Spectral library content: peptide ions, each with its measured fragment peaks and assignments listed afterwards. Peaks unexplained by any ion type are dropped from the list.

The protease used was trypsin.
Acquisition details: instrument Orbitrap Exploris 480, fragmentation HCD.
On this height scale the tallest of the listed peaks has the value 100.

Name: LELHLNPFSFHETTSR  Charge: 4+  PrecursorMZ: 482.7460
120.08 100 imm F
175.12 17 y1
215.14 33 a2
243.13 12 b2
245.13 10 y2-NH3
247.14 25 b4^2+
251.15 29 int(LH)
362.18 12 int(ELH-H2O)
365.68 38 y6^2+
380.19 17 int(ELH)
439.21 9 y7^2+
464.25 26 y4
493.28 12 b4
524.92 22 y13^3+
556.26 16 y9^2+
593.29 41 y5
604.79 42 y10^2+
661.81 14 y11^2+
720.41 11 b6
730.35 30 y6
877.41 11 y7
964.45 27 y8
Estimated confidence: confident, 99%

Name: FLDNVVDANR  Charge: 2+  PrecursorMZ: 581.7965
120.08 100 imm F
175.12 33 y1
233.16 48 a2
261.16 13 b2
360.20 25 y3
475.23 19 y4
574.30 45 y5
673.36 11 y6
885.40 10 y8-NH3
902.43 57 y8
Estimated confidence: confident, 99%

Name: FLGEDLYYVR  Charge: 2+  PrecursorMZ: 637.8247
120.08 100 imm F
136.08 5 imm Y
143.12 5 int(LG-CO)
159.08 1 int(GE-CO)
171.11 4 int(LG)
175.12 11 y1
187.07 2 int(GE)
233.16 70 a2
257.16 2 y2-NH3
261.16 12 b2
274.19 2 y2
302.10 4 int(GED)
318.18 4 b3
327.13 1 int(YY)
392.18 1 int(DLY)
415.18 3 int(LGED)
420.22 3 y3-NH3
437.25 6 y3
440.22 1 int(LYY)
447.22 1 b4
600.31 13 y4
713.40 21 y5
828.42 17 y6
957.47 6 y7
996.48 2 y8-H2O
997.47 3 y8-NH3
1014.49 93 y8
1127.57 10 y9
Estimated confidence: confident, 99%

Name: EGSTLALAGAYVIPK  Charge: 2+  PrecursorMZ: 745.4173
129.10 16 y1-H2O
136.08 12 imm Y
147.11 15 y1
169.06 6 b2-H2O
185.13 8 int(LA)
187.07 7 b2
187.14 9 int(TL-CO)
215.14 9 int(TL)
226.16 15 y2-H2O
244.17 100 y2
256.09 8 b3-H2O
286.18 6 int(TLA)
292.13 9 int(GAY)
357.14 28 b4-H2O
357.25 22 y3
375.15 6 b4
391.20 24 int(GAYV)
456.32 5 y4
460.24 11 a5
470.22 21 b5-H2O
488.24 6 b5
541.26 22 b6-H2O
559.27 6 b6
619.38 7 y5
747.44 31 y7
818.48 43 y8
931.56 37 y9
1002.60 43 y10
1115.68 10 y11
Estimated confidence: confident, 99%

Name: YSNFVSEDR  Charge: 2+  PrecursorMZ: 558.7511
120.08 5 imm F
136.08 38 imm Y
157.11 9 y1-H2O
158.09 15 y1-NH3
175.12 100 y1
223.11 10 a2
251.10 4 b2
290.14 4 y2
489.20 3 y4-NH3
506.22 18 y4
605.29 16 y5
611.28 9 b5
752.36 9 y6
866.39 12 y7
953.43 10 y8
Estimated confidence: confident, 99%